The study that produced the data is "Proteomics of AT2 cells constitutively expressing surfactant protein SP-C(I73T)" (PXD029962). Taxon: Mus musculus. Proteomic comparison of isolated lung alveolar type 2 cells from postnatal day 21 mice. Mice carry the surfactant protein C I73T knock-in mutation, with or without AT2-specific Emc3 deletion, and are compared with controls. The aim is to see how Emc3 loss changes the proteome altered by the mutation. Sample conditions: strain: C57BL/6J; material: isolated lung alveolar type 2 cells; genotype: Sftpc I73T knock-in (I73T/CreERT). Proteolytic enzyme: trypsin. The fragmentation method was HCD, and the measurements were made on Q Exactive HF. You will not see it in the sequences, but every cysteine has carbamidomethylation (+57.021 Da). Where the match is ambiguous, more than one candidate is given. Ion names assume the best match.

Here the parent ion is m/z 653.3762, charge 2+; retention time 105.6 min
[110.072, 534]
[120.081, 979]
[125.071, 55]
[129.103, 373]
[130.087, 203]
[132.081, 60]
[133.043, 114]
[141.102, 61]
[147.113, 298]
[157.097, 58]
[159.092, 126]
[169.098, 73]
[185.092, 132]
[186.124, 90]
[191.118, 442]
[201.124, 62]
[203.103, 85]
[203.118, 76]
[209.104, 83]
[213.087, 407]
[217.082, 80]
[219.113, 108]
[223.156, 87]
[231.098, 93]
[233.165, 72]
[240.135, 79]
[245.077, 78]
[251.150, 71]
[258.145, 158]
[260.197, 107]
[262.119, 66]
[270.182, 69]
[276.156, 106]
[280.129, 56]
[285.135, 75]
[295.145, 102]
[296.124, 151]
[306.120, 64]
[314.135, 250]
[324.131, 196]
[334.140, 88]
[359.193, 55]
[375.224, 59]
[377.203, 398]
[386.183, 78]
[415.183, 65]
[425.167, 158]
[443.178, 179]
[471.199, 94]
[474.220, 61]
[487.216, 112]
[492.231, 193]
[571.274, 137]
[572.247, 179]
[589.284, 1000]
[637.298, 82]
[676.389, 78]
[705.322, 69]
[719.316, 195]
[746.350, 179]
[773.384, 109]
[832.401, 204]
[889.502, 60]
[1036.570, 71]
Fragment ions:
| m/z | ion |
|---|---|
| 147.11 | y_1 |
| 260.20 | y_2 |
| 375.22 | y_3 |
| 676.39 | y_6 |
| 889.50 | y_8 |
| 1036.57 | y_9 |
| 157.10 | b_2 |
| 270.18 | b_3 |
| 130.09 | y_1-NH3 |
| 129.10 | a_2 |
| 120.08 | imm F |
Best hit: GVIFNVTTVDLK 99%
Modified residues: none | Molecular formula: C60H100N14O18 | Monoisotopic mass: 1304.7340 Da | Intensity explained: 23% | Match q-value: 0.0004 | Species: Mus musculus | Observed mass: 1304.738 Da | Residues whose order the peaks leave open: G1-V2, N5-V6, T7-V9